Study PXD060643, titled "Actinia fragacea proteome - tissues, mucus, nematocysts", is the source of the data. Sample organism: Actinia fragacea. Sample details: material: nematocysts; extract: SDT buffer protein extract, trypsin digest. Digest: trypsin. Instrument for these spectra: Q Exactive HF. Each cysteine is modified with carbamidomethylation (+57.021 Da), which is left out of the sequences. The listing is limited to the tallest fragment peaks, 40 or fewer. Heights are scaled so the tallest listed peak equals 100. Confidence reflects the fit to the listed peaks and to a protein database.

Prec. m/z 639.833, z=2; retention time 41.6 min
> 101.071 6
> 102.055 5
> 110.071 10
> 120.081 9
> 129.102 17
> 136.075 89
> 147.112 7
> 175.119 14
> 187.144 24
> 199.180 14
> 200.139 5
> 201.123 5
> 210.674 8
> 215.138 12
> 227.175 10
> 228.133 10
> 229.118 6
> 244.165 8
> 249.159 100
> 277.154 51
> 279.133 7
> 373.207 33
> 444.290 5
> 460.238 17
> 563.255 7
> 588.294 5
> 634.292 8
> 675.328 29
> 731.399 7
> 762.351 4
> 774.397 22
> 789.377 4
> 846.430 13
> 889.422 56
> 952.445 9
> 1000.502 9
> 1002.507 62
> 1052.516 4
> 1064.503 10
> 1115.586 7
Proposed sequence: YLIDVSQSPEK, 99%
Modified residues: none | Chemical formula: C57H91N13O20 | Calculated mass: 1277.6503 Da | Explained intensity: 74% | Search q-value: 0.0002 | From protein: Uncharacterized protein LOC116289411 isoform X2 (LOC116289411, A0A6P8H710) | Protein positions: 365-375 | Observed mass: 1277.651 Da | Residues whose order the peaks leave open: P9-E10
Fragment matches: Imm-Q = 101.071; Imm-E = 102.055; y1-H2O = 129.102; Imm-Y = 136.075; y1 = 147.112; int. LI-CO = 199.180; int. ID-CO = 201.123; int. LI = 227.175; int. ID = 229.118; a2 = 249.159; b2 = 277.154; y3 = 373.207; y4 = 460.238; y5 = 588.294; y6 = 675.328; y7 = 774.397; y8 = 889.422; y9 = 1002.507; y10 = 1115.586